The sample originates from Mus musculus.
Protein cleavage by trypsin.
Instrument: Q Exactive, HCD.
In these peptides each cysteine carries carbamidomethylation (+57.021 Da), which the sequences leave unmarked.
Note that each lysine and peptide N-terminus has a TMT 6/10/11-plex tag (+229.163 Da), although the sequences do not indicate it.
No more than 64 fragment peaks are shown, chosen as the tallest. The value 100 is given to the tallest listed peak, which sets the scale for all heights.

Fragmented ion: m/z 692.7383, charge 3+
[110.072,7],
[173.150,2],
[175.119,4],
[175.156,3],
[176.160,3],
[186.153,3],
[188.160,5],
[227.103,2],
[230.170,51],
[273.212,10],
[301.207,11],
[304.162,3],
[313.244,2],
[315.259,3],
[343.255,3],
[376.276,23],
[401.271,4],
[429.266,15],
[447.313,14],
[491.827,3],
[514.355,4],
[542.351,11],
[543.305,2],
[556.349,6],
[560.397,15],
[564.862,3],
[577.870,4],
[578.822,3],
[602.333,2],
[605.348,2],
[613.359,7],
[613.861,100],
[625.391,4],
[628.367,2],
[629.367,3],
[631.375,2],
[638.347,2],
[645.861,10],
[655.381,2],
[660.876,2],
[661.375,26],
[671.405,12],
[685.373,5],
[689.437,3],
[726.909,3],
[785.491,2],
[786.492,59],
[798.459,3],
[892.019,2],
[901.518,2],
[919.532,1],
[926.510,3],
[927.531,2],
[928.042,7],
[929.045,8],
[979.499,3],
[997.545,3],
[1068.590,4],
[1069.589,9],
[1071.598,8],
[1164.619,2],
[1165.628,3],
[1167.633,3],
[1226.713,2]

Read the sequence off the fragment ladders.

For precursor m/z 692.7383 and charge 3+: neutral mass 2075.193 Da.

The y series goes from the C-terminus, and its starting value is water plus a proton (19.018):
y1 376.276: +357.258 = K(+229.16)
y2 447.313: +71.037 = A
y3 560.397: +113.084 = L/I
y4 689.437: +129.040 = E
y5 786.492: +97.055 = P
y6 901.518: +115.026 = D
Remaining mass between the last y ion and MH+: 1174.68 = an unresolved gap

In the b series, reading runs from the N-terminus and begins at a proton (1.007):
b1 301.207: +300.200 = A with the terminal +229.16
b2 429.266: +128.059 = Q
b3 542.351: +113.085 = L/I

Given the precursor mass, the b ion at 542.351 and the y ion at 901.518 break bonds that are 633.34 apart: an unresolved gap

From these steps alone: AQL<633.34>DPELAK. I and L are not distinguished.

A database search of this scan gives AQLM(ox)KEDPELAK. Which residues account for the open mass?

M(ox)K(tmt)E weighs 633.336, for the gap of 633.34.
Whole peptide: calculated 2075.191 Da, measured 2075.193.

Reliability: 0.99
Identified fragments: 230.17: intact tag, 273.21: a1, 301.21: b1, 376.28: y1, 401.27: a2, 429.27: b2, 447.31: y2, 514.36: a3, 542.35: b3, 560.40: y3, 602.33: internal KED, 625.39: b4-CH4SO, 645.86: b7²⁺, 671.41: precursor-CH4SO³⁺, 689.44: y4, 786.49: y5, 901.52: y6, 1226.71: b7-CH4SO